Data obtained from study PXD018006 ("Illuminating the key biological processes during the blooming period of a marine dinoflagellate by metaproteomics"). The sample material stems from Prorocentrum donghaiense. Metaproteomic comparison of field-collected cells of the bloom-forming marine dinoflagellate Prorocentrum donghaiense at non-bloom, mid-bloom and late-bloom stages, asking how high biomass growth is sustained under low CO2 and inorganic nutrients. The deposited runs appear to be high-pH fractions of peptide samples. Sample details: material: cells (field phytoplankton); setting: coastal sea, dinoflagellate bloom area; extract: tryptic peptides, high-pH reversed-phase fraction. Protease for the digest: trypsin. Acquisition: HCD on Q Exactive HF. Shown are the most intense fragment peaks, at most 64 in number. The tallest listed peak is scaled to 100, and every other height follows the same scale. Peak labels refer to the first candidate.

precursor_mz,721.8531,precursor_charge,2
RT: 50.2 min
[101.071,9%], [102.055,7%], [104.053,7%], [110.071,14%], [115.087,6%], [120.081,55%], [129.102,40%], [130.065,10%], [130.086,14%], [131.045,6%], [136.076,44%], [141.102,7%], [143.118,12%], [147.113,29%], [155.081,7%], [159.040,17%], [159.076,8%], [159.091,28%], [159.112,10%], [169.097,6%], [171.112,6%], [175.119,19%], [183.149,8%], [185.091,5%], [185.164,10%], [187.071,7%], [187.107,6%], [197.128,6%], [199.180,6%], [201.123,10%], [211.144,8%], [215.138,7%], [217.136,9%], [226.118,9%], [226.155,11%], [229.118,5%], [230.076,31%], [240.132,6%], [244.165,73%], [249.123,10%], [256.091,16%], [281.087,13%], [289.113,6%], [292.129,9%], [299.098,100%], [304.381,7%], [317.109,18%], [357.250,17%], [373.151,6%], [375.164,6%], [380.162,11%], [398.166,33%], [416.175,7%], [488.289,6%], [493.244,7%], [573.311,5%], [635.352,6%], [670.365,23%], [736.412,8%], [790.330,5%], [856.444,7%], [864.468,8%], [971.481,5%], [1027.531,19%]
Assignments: 101.071 imm. Q, 104.053 imm. M, 120.081 imm. F, 129.102 y1-H2O, 130.086 y1-NH3, 131.045 a1, 136.076 imm. Y, 147.113 y1, 159.040 b1, 159.076 internal-AS, 159.112 internal-SV-CO, 169.097 internal-SV-H2O, 183.149 internal-LP-CO, 187.107 internal-SV, 211.144 internal-LP, 226.155 y2-H2O, 230.076 b2, 244.165 y2, 249.123 internal-TF, 289.113 a3, 292.129 internal-YQ, 299.098 b3-H2O, 317.109 b3, 357.250 y3, 380.162 internal-TFM, 398.166 b4-H2O, 416.175 b4, 488.289 y4, 493.244 internal-TFML, 635.352 y5, 736.412 y6, 790.330 b7-H2O, 864.468 y7, 1027.531 y8
Proposed peptide: (+43.01)-DASVYQTFMLPK [0.85] or something else [0.15]
PTMs: carbamylation on the N-terminus; Formula: C65H99N15O20S; Theoretical neutral mass: 1441.6912 Da; Precursor error: +0.3 ppm; Share of listed intensity explained: 70%; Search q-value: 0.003; Order not shown by the fragments: none